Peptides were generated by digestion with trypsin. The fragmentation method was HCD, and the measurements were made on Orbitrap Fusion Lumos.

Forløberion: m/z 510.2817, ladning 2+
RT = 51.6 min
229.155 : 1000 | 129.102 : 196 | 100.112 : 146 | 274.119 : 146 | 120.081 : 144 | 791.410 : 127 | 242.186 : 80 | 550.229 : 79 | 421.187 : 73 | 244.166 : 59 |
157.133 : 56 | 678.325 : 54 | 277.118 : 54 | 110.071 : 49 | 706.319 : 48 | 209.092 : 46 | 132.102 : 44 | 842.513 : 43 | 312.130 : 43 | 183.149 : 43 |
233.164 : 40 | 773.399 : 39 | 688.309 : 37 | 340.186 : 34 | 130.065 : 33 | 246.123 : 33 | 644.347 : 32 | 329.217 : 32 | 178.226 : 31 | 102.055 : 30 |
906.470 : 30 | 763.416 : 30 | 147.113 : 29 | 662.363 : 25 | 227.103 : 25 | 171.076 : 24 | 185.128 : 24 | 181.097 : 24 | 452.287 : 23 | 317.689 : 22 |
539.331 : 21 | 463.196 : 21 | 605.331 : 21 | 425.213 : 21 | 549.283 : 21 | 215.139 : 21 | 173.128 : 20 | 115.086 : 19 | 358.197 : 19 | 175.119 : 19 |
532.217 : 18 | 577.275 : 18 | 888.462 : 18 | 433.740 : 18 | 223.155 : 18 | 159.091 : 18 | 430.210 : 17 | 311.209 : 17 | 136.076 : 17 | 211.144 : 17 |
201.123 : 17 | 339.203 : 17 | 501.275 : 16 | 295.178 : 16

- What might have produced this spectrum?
  LKSWFEPL
Estimated confidence: firm

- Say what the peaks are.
  229.155  y2
274.119  internal-SW
120.081  imm. F
791.410  b6
242.186  b2
550.229  internal-SWFE
421.187  internal-SWF
277.118  internal-FE
209.092  internal-EP-18
132.102  y1
773.399  b6-18
340.186  y3-18
246.123  internal-SW-28
329.217  b3
102.055  imm. E
906.470  y7
763.416  a6
662.363  b5
227.103  internal-EP
463.196  internal-WFE
549.283  internal-KSWF
358.197  y3
888.462  b7
159.091  imm. W
311.209  b3-18
211.144  y2-18
501.275  prec-18^2+

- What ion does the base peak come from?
  The ion y2 gives the peak at m/z 229.155; it corresponds to the last 2 residues (PL), charge 1+.

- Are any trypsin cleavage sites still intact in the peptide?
  It contains 1, located after K2.

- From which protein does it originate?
  Apolipoprotein E (APOE, P02649), residues 279 to 286.

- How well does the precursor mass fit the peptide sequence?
  Calculated m/z 510.2817 implies an error of +0.1 ppm.